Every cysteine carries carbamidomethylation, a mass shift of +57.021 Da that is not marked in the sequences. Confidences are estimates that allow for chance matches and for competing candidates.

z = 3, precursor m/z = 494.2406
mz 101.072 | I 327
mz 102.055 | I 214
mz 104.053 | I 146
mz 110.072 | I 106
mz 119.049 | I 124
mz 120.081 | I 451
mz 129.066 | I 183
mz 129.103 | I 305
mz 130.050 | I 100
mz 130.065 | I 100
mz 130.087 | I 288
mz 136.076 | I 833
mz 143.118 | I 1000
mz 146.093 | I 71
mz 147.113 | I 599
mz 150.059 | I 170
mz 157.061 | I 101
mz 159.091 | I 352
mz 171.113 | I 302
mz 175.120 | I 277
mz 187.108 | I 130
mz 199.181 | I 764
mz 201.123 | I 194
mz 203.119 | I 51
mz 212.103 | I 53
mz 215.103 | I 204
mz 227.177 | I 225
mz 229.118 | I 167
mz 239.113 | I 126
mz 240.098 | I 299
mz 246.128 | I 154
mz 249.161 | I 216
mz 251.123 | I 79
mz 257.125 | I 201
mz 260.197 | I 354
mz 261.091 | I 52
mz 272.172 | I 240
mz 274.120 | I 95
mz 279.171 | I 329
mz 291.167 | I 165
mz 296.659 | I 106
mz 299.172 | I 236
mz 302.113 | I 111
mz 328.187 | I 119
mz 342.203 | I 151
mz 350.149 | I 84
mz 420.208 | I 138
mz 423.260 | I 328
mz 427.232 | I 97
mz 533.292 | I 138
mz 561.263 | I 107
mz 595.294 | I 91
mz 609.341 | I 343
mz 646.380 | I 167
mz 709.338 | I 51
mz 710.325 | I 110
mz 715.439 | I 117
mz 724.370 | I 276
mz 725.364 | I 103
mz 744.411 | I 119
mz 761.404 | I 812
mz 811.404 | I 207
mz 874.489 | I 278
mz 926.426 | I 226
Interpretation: GLQQQN[+0.9840]SDWYLK
Certainty: 95%
Mods: deamidation on N6
Formula: C66H97N17O22
Calculated monoisotopic mass: 1479.6994 Da
Mass error: +0.4 ppm
Bond coverage: 10 of 11
Protein match: Ras GTPase-activating-like protein IQGAP1 (IQGAP1, P46940)
Species: Homo sapiens
Measured neutral mass: 1479.700 Da
Residues whose order the peaks leave open: G1-L2
Assignments:
101.07,imm. Q
129.10,y1-H2O
130.09,y1-NH3
136.08,imm. Y
143.12,a2
147.11,y1
159.09,imm. W
171.11,b2
260.20,y2
296.66,y4-NH3++
299.17,b3
423.26,y3
427.23,b4
609.34,y4
724.37,y5
811.40,y6
926.43,y7

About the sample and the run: The sample material stems from Homo sapiens. Recorded for this sample: material: colorectal tissue, microdissected cells (FFPE); clinical group: adenoma. For digestion, trypsin was used. Ion dissociation was performed by HCD.